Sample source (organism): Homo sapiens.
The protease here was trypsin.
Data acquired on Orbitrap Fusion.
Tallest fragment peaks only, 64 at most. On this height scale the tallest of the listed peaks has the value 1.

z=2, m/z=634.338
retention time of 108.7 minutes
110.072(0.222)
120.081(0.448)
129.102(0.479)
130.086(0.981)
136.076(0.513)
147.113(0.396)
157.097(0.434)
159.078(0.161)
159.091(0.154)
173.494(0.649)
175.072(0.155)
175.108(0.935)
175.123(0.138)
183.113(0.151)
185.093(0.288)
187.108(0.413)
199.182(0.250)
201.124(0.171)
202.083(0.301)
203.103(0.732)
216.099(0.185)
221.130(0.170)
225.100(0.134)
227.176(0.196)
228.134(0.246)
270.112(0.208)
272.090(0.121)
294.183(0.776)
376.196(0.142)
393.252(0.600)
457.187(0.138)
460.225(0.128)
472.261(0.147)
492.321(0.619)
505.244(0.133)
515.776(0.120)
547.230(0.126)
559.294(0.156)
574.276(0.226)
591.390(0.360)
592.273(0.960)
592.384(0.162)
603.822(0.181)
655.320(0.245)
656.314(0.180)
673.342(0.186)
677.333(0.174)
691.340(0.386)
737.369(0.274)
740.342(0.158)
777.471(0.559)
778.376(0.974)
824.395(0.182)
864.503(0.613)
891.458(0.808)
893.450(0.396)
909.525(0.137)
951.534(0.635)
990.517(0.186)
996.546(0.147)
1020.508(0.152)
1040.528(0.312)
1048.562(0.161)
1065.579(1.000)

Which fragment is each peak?
y1 = 147.113, y2 = 294.183, y3 = 393.252, y4 = 492.321, y5 = 591.390, y6 = 777.471, y7 = 864.503, y8 = 951.534, y9 = 1065.579, b2 = 203.103, y1-H2O = 129.102, y1-NH3 = 130.086, y9-NH3 = 1048.562, b2-H2O = 185.093, a2 = 175.108, internal SS = 175.072, internal NS = 202.083, internal TN = 216.099, internal SSWV = 460.225, internal SWVV = 472.261, imm. F = 120.081, imm. W = 159.091

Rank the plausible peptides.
{"TTNSSWVVVFK": "99%"}